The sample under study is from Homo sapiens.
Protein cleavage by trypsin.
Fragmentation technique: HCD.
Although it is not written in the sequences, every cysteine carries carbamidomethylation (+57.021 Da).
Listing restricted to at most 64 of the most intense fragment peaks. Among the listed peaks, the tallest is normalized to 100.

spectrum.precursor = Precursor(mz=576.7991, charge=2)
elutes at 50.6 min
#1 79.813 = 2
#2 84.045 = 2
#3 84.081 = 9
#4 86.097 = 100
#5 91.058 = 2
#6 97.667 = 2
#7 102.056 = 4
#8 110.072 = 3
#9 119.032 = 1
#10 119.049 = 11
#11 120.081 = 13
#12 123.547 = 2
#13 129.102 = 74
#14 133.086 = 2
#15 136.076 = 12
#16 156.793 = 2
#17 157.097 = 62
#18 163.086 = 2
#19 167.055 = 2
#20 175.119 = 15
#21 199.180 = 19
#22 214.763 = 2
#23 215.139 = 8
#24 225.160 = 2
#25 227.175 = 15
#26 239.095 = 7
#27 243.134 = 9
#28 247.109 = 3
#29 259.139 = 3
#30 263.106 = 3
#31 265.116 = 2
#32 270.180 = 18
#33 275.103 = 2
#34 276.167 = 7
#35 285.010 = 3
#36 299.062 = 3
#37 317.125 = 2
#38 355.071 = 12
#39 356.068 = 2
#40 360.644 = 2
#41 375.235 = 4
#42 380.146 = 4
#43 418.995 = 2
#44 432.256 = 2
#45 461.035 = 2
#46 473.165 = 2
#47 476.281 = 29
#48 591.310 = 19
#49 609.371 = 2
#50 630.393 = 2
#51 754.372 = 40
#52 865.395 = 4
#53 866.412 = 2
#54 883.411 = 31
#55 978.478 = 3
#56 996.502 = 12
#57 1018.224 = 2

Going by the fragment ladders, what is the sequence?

Precursor: m/z 576.7991; charge: 2+; neutral mass: 1151.584 Da.

For the y series, read from the C-terminus and start from water plus a proton (19.018):
y1 175.119: +156.101 = R
y2 276.167: +101.048 = T
y3 375.235: +99.068 = V
y4 476.281: +101.046 = T
y5 591.310: +115.029 = D
y6 754.372: +163.062 = Y
y7 883.411: +129.039 = E
y8 996.502: +113.091 = L/I
Intact peptide (MH+) less the final y ion: 156.09 = a gap, perhaps R, or G + V

From the N-terminus, the b series, with one proton (1.007) as its origin:
b? 157.097: +156.090 = a gap, perhaps R, or G + V
b? 270.180: +113.083 = L/I
b? 978.478: +708.298 = a stretch of undetermined residues
Remaining mass between the last b ion and MH+ - H2O: 156.10 = R

That gives {156.090}LEYDTVTR; these steps do not settle the rest. I and L are not distinguished.

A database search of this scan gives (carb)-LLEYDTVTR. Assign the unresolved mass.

Gap 156.090 -> (carb)-L (156.090)
The peptide's calculated mass is 1151.582 Da.

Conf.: near certain, 99%
Peaks accounted for:
mz,ion
84.045,imm. E-H2O
86.097,imm. L/I
102.056,imm. E
129.102,a1
136.076,imm. Y
157.097,b1
175.119,y1
215.139,int(LE-CO)
243.134,int(LE)
259.139,y2-NH3
270.180,b2
276.167,y2
375.235,y3
380.146,int(YDT)
476.281,y4
591.310,y5
754.372,y6
883.411,y7
978.478,b8
996.502,y8